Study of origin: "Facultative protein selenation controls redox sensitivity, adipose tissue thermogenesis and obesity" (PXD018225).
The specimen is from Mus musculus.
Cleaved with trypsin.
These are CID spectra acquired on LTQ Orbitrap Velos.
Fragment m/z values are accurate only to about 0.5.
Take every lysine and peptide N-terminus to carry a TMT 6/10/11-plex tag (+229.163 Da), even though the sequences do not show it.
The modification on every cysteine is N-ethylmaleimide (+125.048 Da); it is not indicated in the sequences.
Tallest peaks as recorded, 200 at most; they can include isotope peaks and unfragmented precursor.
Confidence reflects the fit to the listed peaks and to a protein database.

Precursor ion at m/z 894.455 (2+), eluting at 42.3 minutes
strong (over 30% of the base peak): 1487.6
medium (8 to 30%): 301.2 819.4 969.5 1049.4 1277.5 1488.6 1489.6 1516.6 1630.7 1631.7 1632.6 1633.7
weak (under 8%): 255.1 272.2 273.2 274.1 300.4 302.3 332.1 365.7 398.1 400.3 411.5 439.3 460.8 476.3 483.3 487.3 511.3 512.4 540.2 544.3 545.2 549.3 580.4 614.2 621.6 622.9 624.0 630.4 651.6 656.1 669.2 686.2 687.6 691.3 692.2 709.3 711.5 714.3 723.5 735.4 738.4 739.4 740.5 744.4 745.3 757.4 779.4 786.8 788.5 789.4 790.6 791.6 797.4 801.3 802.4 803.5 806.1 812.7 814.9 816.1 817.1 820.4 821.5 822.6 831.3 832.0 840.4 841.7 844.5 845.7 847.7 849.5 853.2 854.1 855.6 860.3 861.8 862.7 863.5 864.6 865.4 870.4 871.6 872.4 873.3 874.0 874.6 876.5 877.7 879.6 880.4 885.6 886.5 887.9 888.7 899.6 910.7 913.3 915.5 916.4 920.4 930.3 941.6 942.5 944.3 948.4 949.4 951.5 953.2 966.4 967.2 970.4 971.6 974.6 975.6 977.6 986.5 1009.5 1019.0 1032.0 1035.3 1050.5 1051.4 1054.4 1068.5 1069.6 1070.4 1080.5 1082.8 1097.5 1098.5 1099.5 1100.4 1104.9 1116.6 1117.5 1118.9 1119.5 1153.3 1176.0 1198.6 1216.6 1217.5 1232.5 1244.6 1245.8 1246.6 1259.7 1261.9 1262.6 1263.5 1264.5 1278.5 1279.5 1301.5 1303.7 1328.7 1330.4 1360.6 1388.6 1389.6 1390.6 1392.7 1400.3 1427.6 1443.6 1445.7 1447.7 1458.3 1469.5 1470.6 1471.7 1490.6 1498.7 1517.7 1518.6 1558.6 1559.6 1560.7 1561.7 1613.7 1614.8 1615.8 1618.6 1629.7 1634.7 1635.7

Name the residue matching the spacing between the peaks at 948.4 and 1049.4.
The observed gap, 101.0, agrees with the residue mass of threonine (T), 101.0.

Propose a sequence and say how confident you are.
APLCTEQFGSGAPR, probability 99%

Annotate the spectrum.
- y5, 487.3
- y6, 544.3
- y7, 691.3
- y8, 819.4
- y9, 948.4
- y10, 1049.4
- y11, 1277.5
- y12, 1390.6
- y13, 1487.6
- y13^2, 744.4
- b1, 301.2
- b3, 511.3
- b4, 739.4
- b5, 840.4
- b6, 969.5
- b7, 1097.5
- b8, 1244.6
- b9, 1301.5
- b10, 1388.6
- b11, 1445.7
- b12, 1516.6
- a1, 273.2
- a6, 941.6
- parent-18^2, 885.6
- b3 iso1, 512.4
- y6 iso1, 545.2
- y7 iso1, 692.2
- b4 iso1, 740.5
- y8 iso1, 820.4
- y9 iso1, 949.4
- b6 iso1, 970.4
- y10 iso1, 1050.5
- b7 iso1, 1098.5
- y11 iso1, 1278.5
- b10 iso1, 1389.6
- y13 iso1, 1488.6
- b12 iso1, 1517.7

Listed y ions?
y5, y6, y7, y8, y9, y10, y11, y12 and y13.

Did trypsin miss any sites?
Missed sites: 0.